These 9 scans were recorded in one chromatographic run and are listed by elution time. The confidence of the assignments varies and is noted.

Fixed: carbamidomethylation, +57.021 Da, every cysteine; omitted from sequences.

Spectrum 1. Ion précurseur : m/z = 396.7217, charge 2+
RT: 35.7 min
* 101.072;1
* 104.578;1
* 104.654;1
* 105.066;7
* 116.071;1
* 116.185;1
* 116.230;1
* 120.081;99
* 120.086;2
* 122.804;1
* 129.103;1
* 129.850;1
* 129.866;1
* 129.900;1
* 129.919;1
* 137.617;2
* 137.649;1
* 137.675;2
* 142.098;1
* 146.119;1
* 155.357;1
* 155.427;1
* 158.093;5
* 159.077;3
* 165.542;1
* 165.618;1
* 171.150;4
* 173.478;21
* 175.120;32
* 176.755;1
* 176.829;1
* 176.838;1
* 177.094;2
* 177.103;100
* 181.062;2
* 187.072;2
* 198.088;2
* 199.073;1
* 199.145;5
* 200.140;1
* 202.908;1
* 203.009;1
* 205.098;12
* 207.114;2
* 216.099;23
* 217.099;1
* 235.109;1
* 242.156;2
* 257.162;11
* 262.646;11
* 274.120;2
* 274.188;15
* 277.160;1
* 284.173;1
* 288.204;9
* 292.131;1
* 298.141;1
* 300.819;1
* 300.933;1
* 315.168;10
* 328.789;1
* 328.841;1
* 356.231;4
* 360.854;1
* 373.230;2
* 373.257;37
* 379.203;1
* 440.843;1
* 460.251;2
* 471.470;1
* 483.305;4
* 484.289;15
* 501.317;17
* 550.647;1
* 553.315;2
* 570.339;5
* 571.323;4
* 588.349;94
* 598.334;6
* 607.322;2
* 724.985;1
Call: GFSQVVR (99%)
Elemental formula: C35H57N11O10
Precursor mass error: -0.2 ppm
Intensity explained: 81%
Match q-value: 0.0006
Observed mass: 791.429 Da
Labelled peaks:
- Imm-Q, 101.072
- Imm-F, 120.081
- y1-NH3+, 158.093
- int VV-CO, 171.150
- y1+, 175.120
- a2+, 177.103
- int SQ-H2O, 198.088
- int VV, 199.145
- b2+, 205.098
- int FS-CO, 207.114
- int SQ, 216.099
- int FS-H2O, 217.099
- int FS, 235.109
- y2-NH3+, 257.162
- b3-H2O+, 274.120
- y2+, 274.188
- b3+, 292.131
- int SQV, 315.168
- y3-NH3+, 356.231
- y3+, 373.257
- y4-H2O+, 483.305
- y4-NH3+, 484.289
- y4+, 501.317
- y5-H2O+, 570.339
- y5-NH3+, 571.323
- y5+, 588.349

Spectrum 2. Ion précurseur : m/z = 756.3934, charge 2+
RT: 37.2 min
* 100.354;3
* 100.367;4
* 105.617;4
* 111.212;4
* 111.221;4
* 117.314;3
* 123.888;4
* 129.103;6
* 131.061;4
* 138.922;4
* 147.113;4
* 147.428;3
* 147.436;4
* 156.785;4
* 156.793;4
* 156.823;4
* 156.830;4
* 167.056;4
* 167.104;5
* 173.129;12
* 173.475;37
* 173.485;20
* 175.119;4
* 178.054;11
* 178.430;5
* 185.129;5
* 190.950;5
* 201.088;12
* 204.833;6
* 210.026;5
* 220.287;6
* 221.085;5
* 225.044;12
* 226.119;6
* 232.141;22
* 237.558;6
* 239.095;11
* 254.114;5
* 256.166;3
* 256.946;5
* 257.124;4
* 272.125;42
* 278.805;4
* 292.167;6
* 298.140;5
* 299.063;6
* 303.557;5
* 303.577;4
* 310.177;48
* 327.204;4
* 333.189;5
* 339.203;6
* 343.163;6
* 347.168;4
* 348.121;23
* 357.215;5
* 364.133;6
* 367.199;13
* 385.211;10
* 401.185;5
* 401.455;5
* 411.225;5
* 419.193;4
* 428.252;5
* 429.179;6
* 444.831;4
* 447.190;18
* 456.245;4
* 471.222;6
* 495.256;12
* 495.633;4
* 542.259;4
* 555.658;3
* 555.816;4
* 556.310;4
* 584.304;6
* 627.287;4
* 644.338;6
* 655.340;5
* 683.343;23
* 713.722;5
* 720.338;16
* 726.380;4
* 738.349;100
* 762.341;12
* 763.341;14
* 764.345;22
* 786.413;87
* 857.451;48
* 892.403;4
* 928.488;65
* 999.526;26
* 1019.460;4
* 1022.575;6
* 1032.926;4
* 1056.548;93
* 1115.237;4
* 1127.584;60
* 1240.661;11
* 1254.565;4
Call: EAALAGAAAPAVTADGR (99%)
Elemental formula: C63H106N20O23
Precursor mass error: -1.1 ppm
Intensity explained: 47%
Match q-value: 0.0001
Observed mass: 1510.772 Da
Labelled peaks:
- y1+, 175.119
- int AL, 185.129
- b2+, 201.088
- y2+, 232.141
- b3-H2O+, 254.114
- int AAL, 256.166
- b3+, 272.125
- int AALA, 327.204
- int APAV, 339.203
- y3+, 347.168
- a4+, 357.215
- b4-H2O+, 367.199
- b4+, 385.211
- a5+, 428.252
- b5+, 456.245
- b6-H2O+, 495.256
- a7+, 556.310
- b7+, 584.304
- b8+, 655.340
- b9+, 726.380
- y8+, 786.413
- y9+, 857.451
- y10+, 928.488
- y11+, 999.526
- y12+, 1056.548
- y13+, 1127.584
- y14+, 1240.661

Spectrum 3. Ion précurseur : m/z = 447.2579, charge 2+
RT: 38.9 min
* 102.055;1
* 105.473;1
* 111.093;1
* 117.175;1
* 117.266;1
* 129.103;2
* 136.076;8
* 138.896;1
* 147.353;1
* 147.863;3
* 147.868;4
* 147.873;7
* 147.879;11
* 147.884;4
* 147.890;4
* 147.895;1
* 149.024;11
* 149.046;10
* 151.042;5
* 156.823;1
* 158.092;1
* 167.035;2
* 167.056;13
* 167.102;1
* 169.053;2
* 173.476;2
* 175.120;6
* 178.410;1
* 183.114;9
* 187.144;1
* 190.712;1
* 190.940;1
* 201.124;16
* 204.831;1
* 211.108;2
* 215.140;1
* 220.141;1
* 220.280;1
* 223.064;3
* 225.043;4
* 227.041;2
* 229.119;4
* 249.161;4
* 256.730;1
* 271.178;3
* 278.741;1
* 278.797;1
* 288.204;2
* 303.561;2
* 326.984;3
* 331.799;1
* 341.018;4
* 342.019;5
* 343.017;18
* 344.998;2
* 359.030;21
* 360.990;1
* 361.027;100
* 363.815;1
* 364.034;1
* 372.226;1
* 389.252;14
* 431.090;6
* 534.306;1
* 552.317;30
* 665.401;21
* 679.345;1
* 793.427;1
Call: EVIYTLR (99%)
Elemental formula: C41H68N10O12
Precursor mass error: -0.6 ppm
Intensity explained: 28%
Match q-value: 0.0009
Observed mass: 892.501 Da
Labelled peaks:
- a1+, 102.055
- Imm-Y, 136.076
- y1-NH3+, 158.092
- y1+, 175.120
- a2+, 201.124
- b2-H2O+, 211.108
- b2+, 229.119
- y2-NH3+, 271.178
- y2+, 288.204
- y3-NH3+, 372.226
- y3+, 389.252
- y4-H2O+, 534.306
- y4+, 552.317
- y5+, 665.401

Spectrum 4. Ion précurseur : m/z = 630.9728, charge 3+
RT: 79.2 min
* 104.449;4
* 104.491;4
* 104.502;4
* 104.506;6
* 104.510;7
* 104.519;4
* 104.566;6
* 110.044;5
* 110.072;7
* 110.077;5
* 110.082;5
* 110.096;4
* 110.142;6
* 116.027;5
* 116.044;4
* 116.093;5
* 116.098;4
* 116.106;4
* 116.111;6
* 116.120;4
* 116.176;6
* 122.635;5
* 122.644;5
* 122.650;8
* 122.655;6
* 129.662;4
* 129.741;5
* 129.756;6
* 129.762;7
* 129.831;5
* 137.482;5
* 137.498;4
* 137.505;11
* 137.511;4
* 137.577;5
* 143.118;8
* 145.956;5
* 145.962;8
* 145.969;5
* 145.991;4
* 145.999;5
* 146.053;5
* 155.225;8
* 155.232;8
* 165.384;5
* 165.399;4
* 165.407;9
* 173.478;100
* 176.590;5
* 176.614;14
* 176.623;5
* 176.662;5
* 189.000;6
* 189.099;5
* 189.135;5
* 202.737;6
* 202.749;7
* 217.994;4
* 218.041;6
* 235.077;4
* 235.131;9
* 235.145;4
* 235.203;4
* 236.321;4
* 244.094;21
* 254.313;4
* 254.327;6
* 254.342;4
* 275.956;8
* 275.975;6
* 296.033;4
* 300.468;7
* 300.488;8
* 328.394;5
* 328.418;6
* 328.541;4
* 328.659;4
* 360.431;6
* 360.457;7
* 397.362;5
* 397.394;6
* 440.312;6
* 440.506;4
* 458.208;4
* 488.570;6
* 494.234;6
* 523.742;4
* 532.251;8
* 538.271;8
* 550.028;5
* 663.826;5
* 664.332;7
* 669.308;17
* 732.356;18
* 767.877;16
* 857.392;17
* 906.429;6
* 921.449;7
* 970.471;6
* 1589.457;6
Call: DQLAHGVAELSTHDNQR (99%)
Elemental formula: C77H123N27O29
Precursor mass error: -0.8 ppm
Intensity explained: 18%
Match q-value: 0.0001
Observed mass: 1889.897 Da
Labelled peaks:
- Imm-H, 110.072
- b2+, 244.094
- y4+, 532.251
- y12++, 663.826
- y12++ M+1, 664.332
- y5+, 669.308
- y13++, 732.356
- y14++, 767.877
- y7+, 857.392
- b9+, 921.449
- y8+, 970.471

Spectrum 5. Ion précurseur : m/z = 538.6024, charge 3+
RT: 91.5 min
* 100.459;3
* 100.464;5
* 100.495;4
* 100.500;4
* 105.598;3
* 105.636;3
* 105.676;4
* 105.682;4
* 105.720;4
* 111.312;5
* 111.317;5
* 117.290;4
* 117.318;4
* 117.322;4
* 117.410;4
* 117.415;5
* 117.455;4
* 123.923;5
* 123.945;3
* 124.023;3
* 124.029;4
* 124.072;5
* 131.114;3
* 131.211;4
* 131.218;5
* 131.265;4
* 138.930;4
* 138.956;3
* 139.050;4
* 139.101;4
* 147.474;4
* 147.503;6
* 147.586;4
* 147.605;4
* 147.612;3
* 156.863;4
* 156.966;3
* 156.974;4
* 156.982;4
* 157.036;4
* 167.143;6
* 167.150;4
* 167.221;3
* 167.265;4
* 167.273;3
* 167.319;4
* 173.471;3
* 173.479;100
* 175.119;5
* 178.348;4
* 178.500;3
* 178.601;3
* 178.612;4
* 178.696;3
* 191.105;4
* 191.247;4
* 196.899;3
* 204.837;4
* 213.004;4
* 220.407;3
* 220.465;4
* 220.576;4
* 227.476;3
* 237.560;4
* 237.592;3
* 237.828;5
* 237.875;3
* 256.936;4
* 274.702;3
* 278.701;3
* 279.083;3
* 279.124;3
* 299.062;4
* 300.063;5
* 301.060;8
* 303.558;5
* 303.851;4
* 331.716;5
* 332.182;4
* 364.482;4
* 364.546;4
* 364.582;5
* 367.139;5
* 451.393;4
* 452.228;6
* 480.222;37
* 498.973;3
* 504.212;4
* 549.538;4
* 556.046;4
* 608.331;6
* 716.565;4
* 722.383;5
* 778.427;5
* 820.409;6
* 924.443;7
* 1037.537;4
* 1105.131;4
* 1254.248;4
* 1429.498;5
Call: HDNIPLSDNFLNSK (90%)
Elemental formula: C70H108N20O24
Precursor mass error: +0.5 ppm
Intensity explained: 13%
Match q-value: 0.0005
Observed mass: 1612.785 Da
Labelled peaks:
- b3+, 367.139
- a4+, 452.228
- b4+, 480.222
- y5+, 608.331
- y6+, 722.383
- y8+, 924.443
- y9+, 1037.537

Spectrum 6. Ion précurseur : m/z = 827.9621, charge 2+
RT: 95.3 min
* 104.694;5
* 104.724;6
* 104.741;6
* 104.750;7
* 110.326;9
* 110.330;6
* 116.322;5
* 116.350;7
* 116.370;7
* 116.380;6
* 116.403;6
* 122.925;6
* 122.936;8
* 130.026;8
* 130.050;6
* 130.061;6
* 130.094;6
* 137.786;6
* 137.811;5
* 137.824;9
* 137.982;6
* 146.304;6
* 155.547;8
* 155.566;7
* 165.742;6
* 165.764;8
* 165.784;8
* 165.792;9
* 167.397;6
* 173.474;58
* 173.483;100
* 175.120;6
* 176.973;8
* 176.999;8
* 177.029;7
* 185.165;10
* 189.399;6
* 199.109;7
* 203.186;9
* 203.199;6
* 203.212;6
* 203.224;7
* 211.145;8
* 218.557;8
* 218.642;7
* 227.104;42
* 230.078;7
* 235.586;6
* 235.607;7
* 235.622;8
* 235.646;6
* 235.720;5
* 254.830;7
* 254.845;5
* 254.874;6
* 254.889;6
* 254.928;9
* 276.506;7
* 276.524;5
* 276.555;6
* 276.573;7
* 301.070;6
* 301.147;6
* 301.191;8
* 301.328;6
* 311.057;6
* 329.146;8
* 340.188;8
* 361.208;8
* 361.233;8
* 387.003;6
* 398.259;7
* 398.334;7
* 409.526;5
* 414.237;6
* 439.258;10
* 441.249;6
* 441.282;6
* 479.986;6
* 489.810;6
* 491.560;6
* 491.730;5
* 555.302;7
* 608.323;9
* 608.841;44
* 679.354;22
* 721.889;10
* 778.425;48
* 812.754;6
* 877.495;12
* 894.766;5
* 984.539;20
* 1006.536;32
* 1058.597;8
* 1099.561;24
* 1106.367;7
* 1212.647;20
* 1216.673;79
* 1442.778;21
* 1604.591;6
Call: VLPEPLEVVATGGFAR (99%)
Elemental formula: C76H123N19O22
Precursor mass error: +0.4 ppm
Intensity explained: 28%
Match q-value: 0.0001
Observed mass: 1653.910 Da
Labelled peaks:
- y1+, 175.120
- a2+, 185.165
- int LPE, 340.188
- b4+, 439.258
- y6+, 608.323
- y12++, 608.841
- y7+, 679.354
- y14++, 721.889
- b7+, 778.425
- b8+, 877.495
- y10+, 1006.536
- y12+, 1216.673
- y14+, 1442.778

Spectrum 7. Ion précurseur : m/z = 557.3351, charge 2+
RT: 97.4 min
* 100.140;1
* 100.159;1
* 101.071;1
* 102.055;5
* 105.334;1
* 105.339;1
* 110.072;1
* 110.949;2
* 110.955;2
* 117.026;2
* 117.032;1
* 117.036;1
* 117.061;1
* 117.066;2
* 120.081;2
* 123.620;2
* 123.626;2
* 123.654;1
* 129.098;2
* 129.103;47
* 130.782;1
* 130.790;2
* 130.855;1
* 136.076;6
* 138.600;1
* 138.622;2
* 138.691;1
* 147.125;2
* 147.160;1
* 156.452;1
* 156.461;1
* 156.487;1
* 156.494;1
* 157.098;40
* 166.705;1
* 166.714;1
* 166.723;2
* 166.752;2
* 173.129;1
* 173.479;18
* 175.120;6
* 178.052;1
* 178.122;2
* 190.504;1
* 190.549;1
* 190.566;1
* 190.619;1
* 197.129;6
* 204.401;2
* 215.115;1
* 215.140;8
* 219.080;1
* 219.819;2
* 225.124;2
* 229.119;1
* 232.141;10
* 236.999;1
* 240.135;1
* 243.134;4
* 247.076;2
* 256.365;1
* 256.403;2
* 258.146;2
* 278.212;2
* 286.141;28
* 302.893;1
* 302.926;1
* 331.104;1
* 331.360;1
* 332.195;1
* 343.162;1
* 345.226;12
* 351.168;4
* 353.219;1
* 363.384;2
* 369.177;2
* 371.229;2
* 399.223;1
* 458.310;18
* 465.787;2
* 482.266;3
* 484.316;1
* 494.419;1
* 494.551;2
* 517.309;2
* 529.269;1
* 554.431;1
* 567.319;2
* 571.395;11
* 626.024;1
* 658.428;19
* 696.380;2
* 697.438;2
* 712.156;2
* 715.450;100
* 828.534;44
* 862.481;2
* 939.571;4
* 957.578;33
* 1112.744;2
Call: GVEIGSLLLGR (99%)
Elemental formula: C49H88N14O15
Precursor mass error: +0.3 ppm
Intensity explained: 74%
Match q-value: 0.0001
Observed mass: 1112.656 Da
Labelled peaks:
- Imm-E, 102.055
- a2+, 129.103
- b2+, 157.098
- y1+, 175.120
- y2-NH3+, 215.115
- int EI-CO, 215.140
- int EI-H2O, 225.124
- int VE, 229.119
- y2+, 232.141
- int EI, 243.134
- a3+, 258.146
- b3+, 286.141
- y3+, 345.226
- a4+, 371.229
- b4+, 399.223
- y4+, 458.310
- y5+, 571.395
- y6+, 658.428
- y7-H2O+, 697.438
- y7+, 715.450
- y8+, 828.534
- y9-H2O+, 939.571
- y9+, 957.578

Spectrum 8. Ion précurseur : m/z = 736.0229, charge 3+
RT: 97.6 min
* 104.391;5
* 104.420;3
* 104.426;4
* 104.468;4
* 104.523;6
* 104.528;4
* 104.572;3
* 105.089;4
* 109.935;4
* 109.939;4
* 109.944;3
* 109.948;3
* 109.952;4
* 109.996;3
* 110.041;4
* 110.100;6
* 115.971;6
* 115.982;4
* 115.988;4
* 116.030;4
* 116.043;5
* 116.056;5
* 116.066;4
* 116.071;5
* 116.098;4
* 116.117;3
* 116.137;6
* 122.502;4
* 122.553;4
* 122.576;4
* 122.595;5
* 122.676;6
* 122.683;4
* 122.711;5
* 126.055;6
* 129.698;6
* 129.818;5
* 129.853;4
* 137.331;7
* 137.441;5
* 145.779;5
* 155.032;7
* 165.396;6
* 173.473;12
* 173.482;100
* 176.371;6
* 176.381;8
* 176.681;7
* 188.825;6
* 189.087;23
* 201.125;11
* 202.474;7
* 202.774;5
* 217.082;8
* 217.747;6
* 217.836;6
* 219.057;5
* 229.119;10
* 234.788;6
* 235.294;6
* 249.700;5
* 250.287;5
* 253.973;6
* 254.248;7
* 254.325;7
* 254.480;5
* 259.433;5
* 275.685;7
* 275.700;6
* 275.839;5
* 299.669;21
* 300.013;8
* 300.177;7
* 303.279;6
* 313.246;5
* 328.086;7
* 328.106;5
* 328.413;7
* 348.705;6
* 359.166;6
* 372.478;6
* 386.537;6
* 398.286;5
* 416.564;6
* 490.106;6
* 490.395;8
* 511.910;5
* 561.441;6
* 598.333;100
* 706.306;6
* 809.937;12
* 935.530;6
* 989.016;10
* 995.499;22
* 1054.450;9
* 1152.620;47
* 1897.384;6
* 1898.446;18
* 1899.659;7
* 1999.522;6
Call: SEGGDEGATHIPTGWIPGTPAR (60%); or anything else (40%)
Observed mass: 2205.047 Da
Labelled peaks:
- a2+, 189.087
- b2+, 217.082
- y6++, 299.669
- y6+, 598.333
- y20++, 995.499
- b11+, 1054.450
- y11+, 1152.620

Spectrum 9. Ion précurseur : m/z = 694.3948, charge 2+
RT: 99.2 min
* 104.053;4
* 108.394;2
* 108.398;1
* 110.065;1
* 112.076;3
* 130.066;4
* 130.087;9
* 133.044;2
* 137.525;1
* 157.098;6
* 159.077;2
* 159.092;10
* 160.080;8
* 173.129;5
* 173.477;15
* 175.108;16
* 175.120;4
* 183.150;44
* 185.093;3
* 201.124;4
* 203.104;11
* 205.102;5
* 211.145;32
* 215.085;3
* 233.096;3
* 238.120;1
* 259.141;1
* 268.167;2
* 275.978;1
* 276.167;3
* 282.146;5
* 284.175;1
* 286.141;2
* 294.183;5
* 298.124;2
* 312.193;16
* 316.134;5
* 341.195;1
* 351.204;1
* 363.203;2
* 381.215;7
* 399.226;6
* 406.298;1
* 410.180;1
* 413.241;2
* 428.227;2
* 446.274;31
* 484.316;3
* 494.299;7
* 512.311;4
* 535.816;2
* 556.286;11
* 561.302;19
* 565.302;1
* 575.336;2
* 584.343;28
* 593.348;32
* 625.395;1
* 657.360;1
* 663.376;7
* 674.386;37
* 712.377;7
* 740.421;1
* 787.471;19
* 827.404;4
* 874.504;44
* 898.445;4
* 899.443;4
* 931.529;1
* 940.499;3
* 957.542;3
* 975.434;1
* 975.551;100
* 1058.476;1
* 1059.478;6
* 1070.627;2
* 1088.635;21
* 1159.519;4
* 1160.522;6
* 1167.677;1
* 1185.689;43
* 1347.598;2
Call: TTPLTSILDGITR (99%)
Elemental formula: C60H106N16O21
Precursor mass error: +2.3 ppm
Intensity explained: 75%
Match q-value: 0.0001
Observed mass: 1386.775 Da
Labelled peaks:
- int SI-CO, 173.129
- a2+, 175.108
- y1+, 175.120
- int PL-CO, 183.150
- b2-H2O+, 185.093
- int SI, 201.124
- b2+, 203.104
- int PL, 211.145
- y2-NH3+, 259.141
- y2+, 276.167
- b3-H2O+, 282.146
- int LDG, 286.141
- int TPL-H2O, 294.183
- int TPL, 312.193
- int PLTS, 399.226
- b4+, 413.241
- y4+, 446.274
- int PLTSI, 512.311
- y10-H2O++, 535.816
- y5+, 561.302
- y11-H2O++, 584.343
- y11++, 593.348
- int PLTSIL, 625.395
- y6-NH3+, 657.360
- y6+, 674.386
- y7+, 787.471
- y8+, 874.504
- y9-H2O+, 957.542
- y9+, 975.551
- y10-H2O+, 1070.627
- y10+, 1088.635
- y11-H2O+, 1167.677
- y11+, 1185.689
Probable co-eluting peptide: MTTVEGLWTCADGVGASGHK/3 at m/z 692.99, with b2+ 233.096, y2+ 284.175, y3+ 341.195, y4+ 428.227, y6+ 556.286, y8+ 712.377, y9+ 827.404, y10+ 898.445, y11+ 1058.476, y12+ 1159.519

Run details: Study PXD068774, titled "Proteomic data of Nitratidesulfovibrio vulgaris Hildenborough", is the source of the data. The sample originates from Nitratidesulfovibrio vulgaris str. Hildenborough. Cell pellets freeze-thaw lysed, deoxycholate, DTT/IAA, in-solution trypsin digestion, BSA spike, C18 ziptip desalting; nanoLC C18 120-min gradient, Orbitrap Fusion positive mode, CID MS2 in ion trap, label-free. Proteins were proteolysed with trypsin. The instrument was Orbitrap Fusion, and the fragmentation method was HCD.